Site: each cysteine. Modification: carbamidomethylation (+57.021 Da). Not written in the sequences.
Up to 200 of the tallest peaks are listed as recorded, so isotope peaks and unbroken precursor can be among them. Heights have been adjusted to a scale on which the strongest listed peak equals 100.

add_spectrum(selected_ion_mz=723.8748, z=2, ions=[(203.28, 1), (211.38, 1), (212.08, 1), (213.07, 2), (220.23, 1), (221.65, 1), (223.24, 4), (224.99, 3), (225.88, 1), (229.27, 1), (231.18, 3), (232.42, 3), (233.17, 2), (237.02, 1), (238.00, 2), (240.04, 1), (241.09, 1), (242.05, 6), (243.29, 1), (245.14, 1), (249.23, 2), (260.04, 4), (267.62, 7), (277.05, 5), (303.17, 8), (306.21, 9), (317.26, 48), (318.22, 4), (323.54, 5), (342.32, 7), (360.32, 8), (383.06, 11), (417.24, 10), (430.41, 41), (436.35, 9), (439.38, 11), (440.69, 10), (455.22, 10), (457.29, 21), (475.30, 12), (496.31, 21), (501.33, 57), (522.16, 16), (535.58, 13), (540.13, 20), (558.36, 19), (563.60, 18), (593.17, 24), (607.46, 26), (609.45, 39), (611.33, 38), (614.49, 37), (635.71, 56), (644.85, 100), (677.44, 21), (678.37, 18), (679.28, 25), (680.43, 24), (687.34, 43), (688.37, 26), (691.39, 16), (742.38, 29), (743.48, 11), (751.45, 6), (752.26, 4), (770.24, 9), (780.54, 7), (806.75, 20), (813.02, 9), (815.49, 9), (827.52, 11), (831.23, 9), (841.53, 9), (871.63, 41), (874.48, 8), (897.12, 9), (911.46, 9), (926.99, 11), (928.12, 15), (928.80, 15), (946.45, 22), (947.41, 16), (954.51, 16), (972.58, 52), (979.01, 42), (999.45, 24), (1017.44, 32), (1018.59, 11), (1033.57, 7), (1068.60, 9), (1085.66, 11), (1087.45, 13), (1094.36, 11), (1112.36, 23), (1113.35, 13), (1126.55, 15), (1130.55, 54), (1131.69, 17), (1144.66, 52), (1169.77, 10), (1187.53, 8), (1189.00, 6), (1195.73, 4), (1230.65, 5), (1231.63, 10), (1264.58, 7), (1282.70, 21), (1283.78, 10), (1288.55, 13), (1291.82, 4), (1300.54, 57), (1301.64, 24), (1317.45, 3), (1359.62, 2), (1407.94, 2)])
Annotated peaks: 303.17 b4; 317.26 y3; 430.41 y4; 436.35 y8++; 475.30 b6; 501.33 y5; 614.49 y6; 644.85 y13++; 687.34 b8-H2O; 742.38 y7; 743.48 y7 iso1; 871.63 y8; 946.45 b10; 947.41 b10 iso1; 972.58 y9; 999.45 b11-H2O; 1017.44 b11; 1018.59 b11 iso1; 1130.55 b12; 1131.69 b12 iso1; 1144.66 y11; 1187.53 b13; 1231.63 y12; 1282.70 b14-H2O; 1283.78 b14-H2O iso1; 1288.55 y13; 1300.54 b14; 1301.64 b14 iso1; 1359.62 y14
Hits: {"SAGSGDTEQIALGIK": "99%"}
PTMs: none
Elemental formula: C60H103N17O24
Bond coverage: 13 of 14
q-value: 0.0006
Protein: Cell wall-associated protease (wprA, P54423)
Position in protein: 532-546
Species: Bacillus subtilis
Neutral mass: 1445.735 Da
Order taken from the database: G5-D6

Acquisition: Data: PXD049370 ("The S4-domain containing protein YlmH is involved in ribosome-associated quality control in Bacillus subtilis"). Biological source: Bacillus subtilis subsp. subtilis str. 168. Recorded for this sample: strain: 168; material: cells; medium: LB; extract: anti-FLAG affinity pull-down, in-gel tryptic digest. Digestion protease: trypsin. Recorded on Q Exactive Plus. The fragment scans are low resolution (about ±0.5 m/z).